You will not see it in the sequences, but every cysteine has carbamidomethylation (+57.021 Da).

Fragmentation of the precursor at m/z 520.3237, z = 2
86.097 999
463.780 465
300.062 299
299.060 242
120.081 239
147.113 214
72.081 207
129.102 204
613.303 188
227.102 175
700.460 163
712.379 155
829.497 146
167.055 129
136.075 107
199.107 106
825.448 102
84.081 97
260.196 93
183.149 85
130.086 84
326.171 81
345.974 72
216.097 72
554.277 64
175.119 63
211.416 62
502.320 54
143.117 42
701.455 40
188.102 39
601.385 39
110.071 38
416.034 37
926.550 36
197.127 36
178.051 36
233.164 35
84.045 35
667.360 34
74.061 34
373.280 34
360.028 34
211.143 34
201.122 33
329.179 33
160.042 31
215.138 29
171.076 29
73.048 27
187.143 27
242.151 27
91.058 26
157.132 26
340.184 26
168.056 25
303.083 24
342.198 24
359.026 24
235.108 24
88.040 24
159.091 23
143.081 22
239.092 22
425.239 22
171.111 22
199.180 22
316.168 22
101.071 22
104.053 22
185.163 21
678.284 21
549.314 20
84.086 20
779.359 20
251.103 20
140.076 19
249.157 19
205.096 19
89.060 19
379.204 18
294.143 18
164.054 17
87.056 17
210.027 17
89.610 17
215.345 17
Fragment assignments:
m/z 86.097: Imm-L/I
m/z 463.780: y8++
m/z 147.113: y1
m/z 72.081: Imm-V
m/z 129.102: y1-H2O
m/z 227.102: int PE
m/z 700.460: y6
m/z 829.497: y7
m/z 199.107: int PE-CO
m/z 84.081: Imm-K-NH3
m/z 260.196: y2
m/z 183.149: a2
m/z 130.086: y1-NH3
m/z 326.171: int PEV
m/z 554.277: int PEVVE
m/z 502.320: y4
m/z 601.385: y5
m/z 926.550: y8
m/z 84.045: Imm-E-H2O
m/z 667.360: b6
m/z 373.280: y3
m/z 211.143: b2
m/z 340.184: b3
m/z 342.198: int VEI
m/z 425.239: int PEVV
Best hit: LPEVVEILK
Match confidence: confident
PTMs: none
Calculated monoisotopic mass: 1038.6325 Da
Error: +0.3 ppm
Share of listed intensity explained: 54%
Bonds covered: 8 of 8
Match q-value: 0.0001
Neutral mass: 1038.633 Da
Order not fixed by the main ion series: none

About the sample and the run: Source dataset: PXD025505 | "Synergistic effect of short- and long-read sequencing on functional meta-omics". Sample conditions: organism: human gut metagenome; material: feces; clinical group: healthy; extract: protein fraction from sequential DNA/RNA/protein extraction, in-gel tryptic digest. Proteins were proteolysed with trypsin. The peptides were measured on Q Exactive HF.